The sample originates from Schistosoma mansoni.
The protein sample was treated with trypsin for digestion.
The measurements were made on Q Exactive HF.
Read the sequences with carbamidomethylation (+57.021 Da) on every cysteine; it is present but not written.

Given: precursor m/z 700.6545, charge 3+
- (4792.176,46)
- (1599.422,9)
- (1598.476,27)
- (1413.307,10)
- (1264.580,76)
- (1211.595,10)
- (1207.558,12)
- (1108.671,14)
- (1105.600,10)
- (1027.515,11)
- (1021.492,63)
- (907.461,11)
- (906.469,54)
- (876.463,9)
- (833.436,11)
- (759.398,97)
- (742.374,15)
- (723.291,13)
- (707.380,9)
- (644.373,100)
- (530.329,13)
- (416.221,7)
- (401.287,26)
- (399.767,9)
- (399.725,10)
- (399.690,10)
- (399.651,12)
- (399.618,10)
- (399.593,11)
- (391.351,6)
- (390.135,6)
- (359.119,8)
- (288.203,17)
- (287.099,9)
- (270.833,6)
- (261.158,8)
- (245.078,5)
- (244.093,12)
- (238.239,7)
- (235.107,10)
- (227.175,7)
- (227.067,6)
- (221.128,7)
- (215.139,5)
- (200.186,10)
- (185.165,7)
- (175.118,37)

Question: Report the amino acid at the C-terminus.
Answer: It is arginine (R).

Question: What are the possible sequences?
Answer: STNGDTFLGGEDFDNELLR
Probability: 0.99

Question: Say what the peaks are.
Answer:
175.118: y1
288.203: y2
401.287: y3
530.329: y4
644.373: y5
759.398: y6
906.469: y7
1021.492: y8
1207.558: y10
1264.580: y11
723.291: b7
742.374: y6-17
227.067: int(ED-18)
227.175: int(LL)
244.093: int(NE)
245.078: int(ED)
261.158: int(FL)
287.099: int(NGD)
359.119: int(DNE)